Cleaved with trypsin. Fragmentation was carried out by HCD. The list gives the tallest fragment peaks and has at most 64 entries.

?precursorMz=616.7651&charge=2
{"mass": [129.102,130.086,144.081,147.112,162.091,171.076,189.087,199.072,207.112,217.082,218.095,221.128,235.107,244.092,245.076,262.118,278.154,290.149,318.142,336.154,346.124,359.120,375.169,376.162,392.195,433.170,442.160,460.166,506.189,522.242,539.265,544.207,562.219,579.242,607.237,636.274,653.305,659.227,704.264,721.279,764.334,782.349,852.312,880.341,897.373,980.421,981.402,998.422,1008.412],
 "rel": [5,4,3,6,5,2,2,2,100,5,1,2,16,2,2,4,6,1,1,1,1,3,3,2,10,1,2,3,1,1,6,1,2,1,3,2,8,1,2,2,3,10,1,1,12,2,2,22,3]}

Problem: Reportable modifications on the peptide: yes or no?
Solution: No, there is none to report.

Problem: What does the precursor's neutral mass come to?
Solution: Applying (m/z − 1.00728) × 2 yields 1231.516 Da.

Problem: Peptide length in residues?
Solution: Length: 10 residues.

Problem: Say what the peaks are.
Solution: 147.112: y1, 278.154: y2, 392.195: y3, 539.265: y4, 653.305: y5, 782.349: y6, 897.373: y7, 998.422: y8, 235.107: b2, 336.154: b3, 129.102: y1-18, 130.086: y1-17, 375.169: y3-17, 522.242: y4-17, 636.274: y5-17, 764.334: y6-18, 880.341: y7-17, 981.402: y8-17, 318.142: b3-18, 433.170: b4-18, 207.112: a2, 189.087: internal TD-28, 199.072: internal TD-18, 217.082: internal TD, 244.092: internal EN, 245.076: internal DE, 262.118: internal NF, 346.124: internal TDE, 359.120: internal DEN, 376.162: internal NFN, 460.166: internal TDEN, 506.189: internal DENF

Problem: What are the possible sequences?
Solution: SFTDENFNMK - 0.99

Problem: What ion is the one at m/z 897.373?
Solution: Peak m/z 897.373 -> y7: the last 7 residues (DENFNMK), charge 1+.

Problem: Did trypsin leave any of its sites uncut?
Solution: Zero.

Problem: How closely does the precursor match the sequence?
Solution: m/z calculated: 616.7662. Resulting error: -1.9 ppm.